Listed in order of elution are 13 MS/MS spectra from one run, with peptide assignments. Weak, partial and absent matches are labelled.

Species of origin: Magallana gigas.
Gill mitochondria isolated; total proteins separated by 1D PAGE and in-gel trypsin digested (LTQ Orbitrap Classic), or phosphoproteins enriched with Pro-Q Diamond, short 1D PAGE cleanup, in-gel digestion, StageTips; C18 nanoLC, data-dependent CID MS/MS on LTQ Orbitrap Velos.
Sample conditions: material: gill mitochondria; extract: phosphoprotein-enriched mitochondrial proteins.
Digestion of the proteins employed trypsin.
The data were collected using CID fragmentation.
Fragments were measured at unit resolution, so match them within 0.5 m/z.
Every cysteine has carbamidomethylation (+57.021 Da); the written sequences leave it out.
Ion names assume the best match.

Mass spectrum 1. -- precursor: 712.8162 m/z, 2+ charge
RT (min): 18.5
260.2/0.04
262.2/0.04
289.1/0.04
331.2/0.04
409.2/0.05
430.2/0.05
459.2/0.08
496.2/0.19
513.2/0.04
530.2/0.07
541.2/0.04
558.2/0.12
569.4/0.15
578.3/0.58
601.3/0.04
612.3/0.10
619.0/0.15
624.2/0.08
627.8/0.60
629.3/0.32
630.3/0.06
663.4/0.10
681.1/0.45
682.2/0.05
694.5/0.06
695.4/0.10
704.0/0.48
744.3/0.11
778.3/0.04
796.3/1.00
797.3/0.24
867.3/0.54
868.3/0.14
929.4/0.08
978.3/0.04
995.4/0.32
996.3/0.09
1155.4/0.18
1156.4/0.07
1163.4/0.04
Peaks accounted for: none made
Peptide: no reliable match

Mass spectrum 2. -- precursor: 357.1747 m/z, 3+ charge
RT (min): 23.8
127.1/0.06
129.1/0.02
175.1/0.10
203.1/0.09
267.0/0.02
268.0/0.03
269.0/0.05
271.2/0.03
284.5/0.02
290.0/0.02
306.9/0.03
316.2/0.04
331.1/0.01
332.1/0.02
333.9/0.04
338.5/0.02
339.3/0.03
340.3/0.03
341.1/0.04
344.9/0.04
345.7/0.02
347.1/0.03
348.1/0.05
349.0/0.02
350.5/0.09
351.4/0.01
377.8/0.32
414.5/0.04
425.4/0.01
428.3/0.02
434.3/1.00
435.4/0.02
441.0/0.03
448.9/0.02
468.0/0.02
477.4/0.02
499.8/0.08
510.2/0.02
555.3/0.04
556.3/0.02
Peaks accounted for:
175.1,y1
377.8,y6^2+
434.3,y7^2+
499.8,y8^2+
203.1,b2
316.2,b3
Peptide: AMLPEESHR - likely, 75%

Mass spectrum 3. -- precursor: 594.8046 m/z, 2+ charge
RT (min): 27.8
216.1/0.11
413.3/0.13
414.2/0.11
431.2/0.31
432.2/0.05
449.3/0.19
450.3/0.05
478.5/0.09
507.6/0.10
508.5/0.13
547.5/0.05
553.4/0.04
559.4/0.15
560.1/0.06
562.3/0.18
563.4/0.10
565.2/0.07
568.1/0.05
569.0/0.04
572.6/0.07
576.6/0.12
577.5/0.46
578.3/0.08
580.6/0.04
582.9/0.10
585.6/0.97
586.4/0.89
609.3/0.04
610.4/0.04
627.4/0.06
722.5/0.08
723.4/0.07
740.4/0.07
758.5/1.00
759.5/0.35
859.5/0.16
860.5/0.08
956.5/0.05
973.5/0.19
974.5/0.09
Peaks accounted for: none made
Peptide: no peptide assigned

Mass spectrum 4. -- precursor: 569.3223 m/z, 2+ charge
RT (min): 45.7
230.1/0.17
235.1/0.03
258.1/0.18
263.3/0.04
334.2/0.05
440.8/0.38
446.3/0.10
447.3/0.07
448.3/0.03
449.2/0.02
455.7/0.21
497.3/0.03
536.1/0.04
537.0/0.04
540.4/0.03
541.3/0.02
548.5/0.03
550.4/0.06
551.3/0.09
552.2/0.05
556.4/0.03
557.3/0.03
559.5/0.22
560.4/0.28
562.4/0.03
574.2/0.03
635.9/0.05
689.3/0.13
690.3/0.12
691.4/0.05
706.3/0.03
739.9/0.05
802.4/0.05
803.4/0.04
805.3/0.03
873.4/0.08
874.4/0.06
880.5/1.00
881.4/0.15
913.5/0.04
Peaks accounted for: none made
Peptide: unidentified

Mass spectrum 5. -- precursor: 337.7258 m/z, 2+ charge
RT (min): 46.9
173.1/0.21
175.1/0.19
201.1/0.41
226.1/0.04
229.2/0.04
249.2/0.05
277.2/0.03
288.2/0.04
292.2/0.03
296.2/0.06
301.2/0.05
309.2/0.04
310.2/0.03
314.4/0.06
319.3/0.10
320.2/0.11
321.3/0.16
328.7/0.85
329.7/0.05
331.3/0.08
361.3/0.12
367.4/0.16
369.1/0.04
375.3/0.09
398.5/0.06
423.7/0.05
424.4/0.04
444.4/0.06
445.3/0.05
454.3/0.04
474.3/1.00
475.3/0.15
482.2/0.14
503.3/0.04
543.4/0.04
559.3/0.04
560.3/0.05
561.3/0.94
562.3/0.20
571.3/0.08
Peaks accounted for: none made
Peptide: unknown

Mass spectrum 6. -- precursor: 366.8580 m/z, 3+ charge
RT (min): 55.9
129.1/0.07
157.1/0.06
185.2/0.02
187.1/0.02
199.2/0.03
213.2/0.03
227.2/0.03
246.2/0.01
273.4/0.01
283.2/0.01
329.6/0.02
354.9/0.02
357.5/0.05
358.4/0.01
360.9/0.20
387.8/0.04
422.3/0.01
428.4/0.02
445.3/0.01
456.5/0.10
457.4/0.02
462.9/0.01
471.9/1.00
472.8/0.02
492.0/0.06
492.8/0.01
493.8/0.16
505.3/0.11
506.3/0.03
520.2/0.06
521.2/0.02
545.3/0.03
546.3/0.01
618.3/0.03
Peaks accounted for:
428.4,y6^2+
471.9,y7^2+
157.1,b2
520.2,b5
360.9,precursor-18^3+
521.2,b5 isotope
Peptide: GVSFEEFRK - very likely, 90%
Share of listed intensity explained: 58%
Order taken from the database: G1-V2, F4-E5, E6-K9

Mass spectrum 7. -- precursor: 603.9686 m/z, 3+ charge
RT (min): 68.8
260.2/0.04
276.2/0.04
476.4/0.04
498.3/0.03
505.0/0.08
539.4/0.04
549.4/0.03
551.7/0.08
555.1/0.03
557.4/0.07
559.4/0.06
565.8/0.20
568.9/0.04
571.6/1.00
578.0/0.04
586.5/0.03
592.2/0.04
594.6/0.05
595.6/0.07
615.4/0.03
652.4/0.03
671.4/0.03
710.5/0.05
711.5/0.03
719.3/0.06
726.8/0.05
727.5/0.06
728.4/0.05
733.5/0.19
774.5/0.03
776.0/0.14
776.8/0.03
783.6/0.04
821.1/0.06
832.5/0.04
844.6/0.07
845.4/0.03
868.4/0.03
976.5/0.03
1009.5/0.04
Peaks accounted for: none made
Peptide: no confident match

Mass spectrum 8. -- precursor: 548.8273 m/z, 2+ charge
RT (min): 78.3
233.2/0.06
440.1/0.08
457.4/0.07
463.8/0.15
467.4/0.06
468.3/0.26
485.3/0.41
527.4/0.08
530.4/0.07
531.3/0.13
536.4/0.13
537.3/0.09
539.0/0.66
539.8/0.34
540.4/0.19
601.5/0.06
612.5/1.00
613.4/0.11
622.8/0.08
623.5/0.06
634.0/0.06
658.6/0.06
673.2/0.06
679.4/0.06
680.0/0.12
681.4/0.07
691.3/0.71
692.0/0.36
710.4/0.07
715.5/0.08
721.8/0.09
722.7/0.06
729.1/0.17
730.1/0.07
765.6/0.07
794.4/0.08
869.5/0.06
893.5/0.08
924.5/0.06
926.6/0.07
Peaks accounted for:
612.5,y5
926.6,y8
463.8,y8^2+
485.3,b5
467.4,b5-18
468.3,b5-17
457.4,a5
613.4,y5 isotope
Peptide: GISNIPINLR - long shot, 30%

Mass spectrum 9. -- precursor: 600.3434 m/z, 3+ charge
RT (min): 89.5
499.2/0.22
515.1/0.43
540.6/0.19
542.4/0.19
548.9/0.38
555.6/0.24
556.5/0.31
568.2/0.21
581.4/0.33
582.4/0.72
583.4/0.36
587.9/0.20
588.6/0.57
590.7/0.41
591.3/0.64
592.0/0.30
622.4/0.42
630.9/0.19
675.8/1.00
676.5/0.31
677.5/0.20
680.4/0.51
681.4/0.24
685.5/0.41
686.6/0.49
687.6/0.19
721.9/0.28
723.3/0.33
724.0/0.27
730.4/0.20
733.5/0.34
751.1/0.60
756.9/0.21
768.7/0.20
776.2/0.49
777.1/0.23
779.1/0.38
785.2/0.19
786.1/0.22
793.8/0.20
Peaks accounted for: none made
Peptide: none found

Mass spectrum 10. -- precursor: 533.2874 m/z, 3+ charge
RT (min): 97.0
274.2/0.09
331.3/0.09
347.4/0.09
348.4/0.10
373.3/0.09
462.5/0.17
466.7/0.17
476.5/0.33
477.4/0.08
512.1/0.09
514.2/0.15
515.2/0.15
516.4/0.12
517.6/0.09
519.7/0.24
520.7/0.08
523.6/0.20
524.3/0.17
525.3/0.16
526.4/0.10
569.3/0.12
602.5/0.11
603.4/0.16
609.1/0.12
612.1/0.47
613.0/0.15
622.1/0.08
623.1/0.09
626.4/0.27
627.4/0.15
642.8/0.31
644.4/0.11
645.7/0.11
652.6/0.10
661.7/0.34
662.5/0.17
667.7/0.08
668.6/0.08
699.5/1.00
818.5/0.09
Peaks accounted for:
569.3,y4
519.7,y8^2+
642.8,y10^2+
699.5,y11^2+
515.2,b9^2+
Peptide: SILFVPQPFEHQR - toss-up, 60%

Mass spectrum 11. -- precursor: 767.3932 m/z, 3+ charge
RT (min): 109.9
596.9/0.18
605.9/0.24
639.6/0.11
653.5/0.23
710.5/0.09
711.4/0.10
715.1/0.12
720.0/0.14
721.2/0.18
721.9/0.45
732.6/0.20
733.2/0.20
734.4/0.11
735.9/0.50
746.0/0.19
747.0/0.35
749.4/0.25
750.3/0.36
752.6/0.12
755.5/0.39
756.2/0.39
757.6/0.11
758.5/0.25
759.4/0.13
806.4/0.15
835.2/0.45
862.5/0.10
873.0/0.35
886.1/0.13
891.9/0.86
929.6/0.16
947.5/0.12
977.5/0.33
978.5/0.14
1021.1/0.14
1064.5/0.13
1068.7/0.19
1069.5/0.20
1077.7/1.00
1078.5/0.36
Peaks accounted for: none made
Peptide: unidentified

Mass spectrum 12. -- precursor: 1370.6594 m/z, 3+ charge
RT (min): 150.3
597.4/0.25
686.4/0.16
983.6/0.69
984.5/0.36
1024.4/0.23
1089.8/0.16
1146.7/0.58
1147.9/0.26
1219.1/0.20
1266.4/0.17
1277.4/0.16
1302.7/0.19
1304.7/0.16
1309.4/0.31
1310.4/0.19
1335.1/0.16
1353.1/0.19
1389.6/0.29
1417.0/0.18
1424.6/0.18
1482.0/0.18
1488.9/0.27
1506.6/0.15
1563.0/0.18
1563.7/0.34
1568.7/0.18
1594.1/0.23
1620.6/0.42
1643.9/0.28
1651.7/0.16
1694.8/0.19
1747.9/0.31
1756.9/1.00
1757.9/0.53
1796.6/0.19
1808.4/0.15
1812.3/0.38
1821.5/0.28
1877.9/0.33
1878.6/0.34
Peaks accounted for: none made
Peptide: no confident match

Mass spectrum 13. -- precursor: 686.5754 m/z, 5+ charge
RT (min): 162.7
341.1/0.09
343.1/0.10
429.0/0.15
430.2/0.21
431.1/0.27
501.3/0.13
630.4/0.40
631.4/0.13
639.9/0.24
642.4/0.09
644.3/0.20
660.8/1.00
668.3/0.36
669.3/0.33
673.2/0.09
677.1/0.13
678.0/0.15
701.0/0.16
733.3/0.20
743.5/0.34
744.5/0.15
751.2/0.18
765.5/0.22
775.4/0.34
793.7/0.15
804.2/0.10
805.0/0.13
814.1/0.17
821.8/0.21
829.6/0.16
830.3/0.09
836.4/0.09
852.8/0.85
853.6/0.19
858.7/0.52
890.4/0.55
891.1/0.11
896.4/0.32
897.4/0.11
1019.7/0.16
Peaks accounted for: none made
Peptide: unidentified